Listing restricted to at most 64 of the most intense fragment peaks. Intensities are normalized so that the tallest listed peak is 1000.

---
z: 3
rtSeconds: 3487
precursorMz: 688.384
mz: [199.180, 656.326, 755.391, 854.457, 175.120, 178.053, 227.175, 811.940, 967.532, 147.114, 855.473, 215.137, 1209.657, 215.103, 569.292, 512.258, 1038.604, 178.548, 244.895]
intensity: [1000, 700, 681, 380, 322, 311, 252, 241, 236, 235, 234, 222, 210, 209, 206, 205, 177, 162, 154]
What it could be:
  LIDVVDKGNAALVVSGYTTK	90%
Mods: none
Molecular formula: C92H155N23O30
Monoisotopic mass: 2062.1310 Da
Bonds covered: 8 of 19
Protein's organism: Aspergillus brasiliensis
Stretches of unproven order: D3-V4, V5-A11, G16-T19
Fragment ions:
mz,ion
147.114,y1
569.292,y5
656.326,y6
755.391,y7
854.457,y8
967.532,y9
811.940,y16++
227.175,b2
199.180,a2
215.103,internal DV

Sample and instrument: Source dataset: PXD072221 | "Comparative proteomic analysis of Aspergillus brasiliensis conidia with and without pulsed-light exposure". Species: Aspergillus brasiliensis CBS 101740. Conditions of this sample: strain: CBS 101740; material: conidia; treatment: pulsed light; dose: 1.24 J/cm2. The digestion used trypsin. These spectra were measured on Q Exactive HF.